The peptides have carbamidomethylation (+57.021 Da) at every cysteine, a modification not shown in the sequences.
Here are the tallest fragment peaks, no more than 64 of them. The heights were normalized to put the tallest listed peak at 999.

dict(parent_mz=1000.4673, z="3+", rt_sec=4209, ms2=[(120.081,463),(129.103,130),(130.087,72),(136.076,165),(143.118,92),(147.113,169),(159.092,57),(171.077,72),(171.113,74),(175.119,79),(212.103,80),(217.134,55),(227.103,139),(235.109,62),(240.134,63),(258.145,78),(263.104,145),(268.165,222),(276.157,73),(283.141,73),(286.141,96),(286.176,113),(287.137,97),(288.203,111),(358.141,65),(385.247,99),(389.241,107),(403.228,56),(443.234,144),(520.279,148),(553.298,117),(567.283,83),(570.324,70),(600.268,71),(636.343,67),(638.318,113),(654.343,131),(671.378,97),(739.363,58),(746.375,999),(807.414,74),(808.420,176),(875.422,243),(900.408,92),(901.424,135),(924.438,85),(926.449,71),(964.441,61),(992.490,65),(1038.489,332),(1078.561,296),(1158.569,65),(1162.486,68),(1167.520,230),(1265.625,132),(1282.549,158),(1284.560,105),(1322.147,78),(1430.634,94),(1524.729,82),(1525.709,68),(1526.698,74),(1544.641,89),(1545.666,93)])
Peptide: VSVVANTPSGPVEAFDFDEYQ[Deamidated]PEMLEK - 99%
Modified residues: deamidation on Q21
Monoisotopic mass: 2998.3794 Da
Intensity explained: 64%
Bonds covered: 14 of 26
Identified fragments: y1 (147.113), y2 (276.157), y3 (389.241), y4 (520.279), y6 (746.375), y7 (875.422), y8 (1038.489), y9 (1167.520), y10 (1282.549), y12 (1544.641), b3 (286.176), b4 (385.247), b6 (570.324), b7 (671.378), y1-18 (129.103), y1-17 (130.087), y2-18 (258.145), b3-18 (268.165), b6-17 (553.298), b7-17 (654.343), b11-17 (992.490), VA-28 internal (143.118), VA internal (171.113), Q[Deamidated]P internal (227.103), FD-28 internal (235.109), FD internal (263.104), TPS internal (286.141), ANT internal (287.137), PEM internal (358.141), PEMLE internal (600.268), imm F (120.081), imm Y (136.076)

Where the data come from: Sample source (organism): Homo sapiens. Sample details: material: laser-microdissected glomeruli (FFPE kidney biopsy). Digestion protease: trypsin.